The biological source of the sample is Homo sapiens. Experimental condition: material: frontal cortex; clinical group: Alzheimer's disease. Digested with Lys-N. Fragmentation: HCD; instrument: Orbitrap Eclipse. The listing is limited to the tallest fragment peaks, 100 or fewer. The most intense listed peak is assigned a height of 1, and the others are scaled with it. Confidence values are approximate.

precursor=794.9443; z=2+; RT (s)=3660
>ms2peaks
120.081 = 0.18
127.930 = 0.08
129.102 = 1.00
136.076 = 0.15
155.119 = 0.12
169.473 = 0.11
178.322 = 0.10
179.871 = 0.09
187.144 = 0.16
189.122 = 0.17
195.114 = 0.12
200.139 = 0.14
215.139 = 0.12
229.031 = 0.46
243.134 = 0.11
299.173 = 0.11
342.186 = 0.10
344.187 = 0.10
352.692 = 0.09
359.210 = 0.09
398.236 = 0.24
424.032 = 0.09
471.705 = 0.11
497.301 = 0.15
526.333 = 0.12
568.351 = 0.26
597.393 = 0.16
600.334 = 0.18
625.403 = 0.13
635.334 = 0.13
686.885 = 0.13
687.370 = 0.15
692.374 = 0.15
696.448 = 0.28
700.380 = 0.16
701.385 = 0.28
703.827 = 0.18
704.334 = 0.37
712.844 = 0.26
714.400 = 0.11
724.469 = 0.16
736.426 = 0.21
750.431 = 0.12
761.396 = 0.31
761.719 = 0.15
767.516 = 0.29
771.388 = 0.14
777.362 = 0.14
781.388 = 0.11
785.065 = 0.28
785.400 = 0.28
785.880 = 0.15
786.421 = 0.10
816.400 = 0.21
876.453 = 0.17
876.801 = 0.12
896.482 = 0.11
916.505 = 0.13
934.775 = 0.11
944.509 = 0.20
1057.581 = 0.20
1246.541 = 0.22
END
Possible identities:
  KASLAETDKITLEVA, 99%
Modified residues: none
Calculated monoisotopic mass: 1587.8720 Da
Precursor mass error: +1.3 ppm
Bonds covered: 8 of 14
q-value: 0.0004
Species: Homo sapiens
Residues whose order the peaks leave open: K1-A2, S3-E6, T11-E13
Fragment assignments:
- b7, 701.385
- b8, 816.400
- b9, 944.509
- b10, 1057.581
- b6, 600.334
- y2, 189.122
- b13-17^2, 692.374
- b2, 200.139
- a9, 916.505
- b14^2, 750.431
- p-17^2, 786.421
- b7-18^2, 342.186